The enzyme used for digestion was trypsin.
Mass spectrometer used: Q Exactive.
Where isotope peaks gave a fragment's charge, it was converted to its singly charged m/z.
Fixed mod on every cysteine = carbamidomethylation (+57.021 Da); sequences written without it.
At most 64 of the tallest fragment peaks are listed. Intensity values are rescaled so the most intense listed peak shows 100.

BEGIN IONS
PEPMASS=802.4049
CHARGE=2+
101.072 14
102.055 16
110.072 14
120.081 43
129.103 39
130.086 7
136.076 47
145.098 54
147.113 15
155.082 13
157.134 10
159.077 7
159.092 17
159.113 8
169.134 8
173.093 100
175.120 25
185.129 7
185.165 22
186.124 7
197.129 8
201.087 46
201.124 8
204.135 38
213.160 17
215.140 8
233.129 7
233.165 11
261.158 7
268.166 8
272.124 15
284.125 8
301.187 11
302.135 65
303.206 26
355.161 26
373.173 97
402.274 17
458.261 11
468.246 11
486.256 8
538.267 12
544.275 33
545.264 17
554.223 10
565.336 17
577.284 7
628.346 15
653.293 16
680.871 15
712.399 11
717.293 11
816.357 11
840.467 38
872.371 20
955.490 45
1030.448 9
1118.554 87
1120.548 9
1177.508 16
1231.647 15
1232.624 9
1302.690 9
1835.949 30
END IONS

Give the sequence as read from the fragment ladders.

For precursor m/z 802.4049 and charge 2+: neutral mass 1602.795 Da.

y series, read from the C-terminus, starting from water plus a proton (19.018):
y1 147.113: +128.095 = K
y2 204.135: +57.022 = G
y3 303.206: +99.071 = V
y4 402.274: +99.068 = V
y5 565.336: +163.062 = Y
y6 712.399: +147.063 = F
y(n) 840.467: +128.068 = a mass that would fit Q, or A + G
y(n) 955.490: +115.023 = D
y(n) 1118.554: +163.064 = Y
y(n) 1231.647: +113.093 = L/I
Taking the last y ion from MH+ leaves 372.16 = maybe W + W

Start at 1.007 (a proton) and follow the b series from the N-terminus:
b2 173.093: +172.086 = a mass that would fit A + T
b3 302.135: +129.042 = E
b4 373.173: +71.038 = A
b5 486.256: +113.083 = L/I

Combined: <172.086>EALYD<128.068>FYVVGK. These steps give only the mass of each gap. L stands for leucine or isoleucine, which have the same mass.

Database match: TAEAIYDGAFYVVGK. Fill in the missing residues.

TA accounts for the 172.086 gap (calc. 172.085).
GA accounts for the 128.068 gap (calc. 128.059).
The whole peptide comes to 1602.793 Da, against 1602.795 measured.

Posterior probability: 99%
Peaks accounted for: 102.055 = immonium E, 120.081 = immonium F, 129.103 = y1-H2O, 130.086 = y1-NH3, 136.076 = immonium Y, 145.098 = a2, 147.113 = y1, 155.082 = b2-H2O, 157.134 = int. AI-CO, 173.093 = b2, 185.129 = int. AI, 186.124 = y2-H2O, 201.087 = int. AE, 204.135 = y2, 272.124 = int. AEA, 284.125 = b3-H2O, 302.135 = b3, 303.206 = y3, 355.161 = b4-H2O, 373.173 = b4, 402.274 = y4, 458.261 = a5, 468.246 = b5-H2O, 486.256 = b5, 565.336 = y5, 712.399 = y6, 840.467 = y8, 955.490 = y9, 1118.554 = y10, 1231.647 = y11